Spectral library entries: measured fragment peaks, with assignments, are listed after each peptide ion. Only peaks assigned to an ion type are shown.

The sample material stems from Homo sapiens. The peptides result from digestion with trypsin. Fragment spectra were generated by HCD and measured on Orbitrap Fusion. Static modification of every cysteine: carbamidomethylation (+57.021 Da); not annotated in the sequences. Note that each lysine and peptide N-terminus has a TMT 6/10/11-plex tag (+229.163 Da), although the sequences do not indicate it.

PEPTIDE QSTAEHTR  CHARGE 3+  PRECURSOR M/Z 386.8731
158.093 (11) [y1-NH3]
173.091 (8) [internal-TA]
175.118 (78) [y1]
198.111 (14) [y3-H2O(2+)]
207.116 (51) [y3(2+)]
221.102 (15) [internal-HT-H2O]
230.169 (49) [intact tag]
239.113 (16) [internal-HT]
249.098 (22) [internal-EH-H2O]
259.140 (14) [y2-NH3]
262.632 (17) [y4-H2O(2+)]
267.108 (20) [internal-EH]
276.166 (73) [y2]
330.233 (29) [a1]
338.146 (6) [internal-AEH]
358.228 (100) [b1]
395.214 (14) [y3-H2O]
396.196 (16) [y3-NH3]
413.224 (94) [y3]
417.265 (18) [a2]
427.248 (33) [b2-H2O]
445.258 (75) [b2]
518.313 (20) [a3]
524.255 (29) [y4-H2O]
528.296 (34) [b3-H2O]
542.267 (55) [y4]
546.307 (66) [b3]
589.348 (13) [a4]
595.294 (10) [y5-H2O]
596.279 (6) [y5-NH3]
599.333 (7) [b4-H2O]
613.303 (45) [y5]
617.343 (35) [b4]
714.351 (7) [y6]
718.386 (9) [a5]
746.386 (14) [b5]
801.380 (10) [y7]
Confidence in the match: confident, 99%

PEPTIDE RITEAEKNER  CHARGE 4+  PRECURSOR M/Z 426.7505
158.092 (15) [y1-NH3]
175.119 (100) [y1]
193.640 (37) [b1(2+)]
230.170 (68) [intact tag]
365.226 (18) [b4(2+)]
388.234 (28) [y4(2+)]
400.749 (9) [b5(2+)]
418.200 (18) [y3]
422.246 (7) [parent-H2O(4+)]
422.494 (11) [parent-NH3(4+)]
429.598 (17) [b7(3+)]
443.749 (10) [y5-H2O(2+)]
452.755 (21) [y5(2+)]
465.269 (16) [b6(2+)]
467.612 (33) [b8(3+)]
482.329 (21) [b2-NH3]
488.275 (55) [y6(2+)]
510.623 (34) [b9(3+)]
510.953 (40) [b9(3+) iso1]
543.790 (19) [y7-H2O(2+)]
552.791 (32) [y7(2+)]
583.377 (11) [b3-NH3]
601.351 (7) [internal-EKN]
603.318 (32) [y8(2+)]
659.863 (16) [y9(2+)]
712.418 (12) [b4-NH3]
Confidence in the match: confident, 99%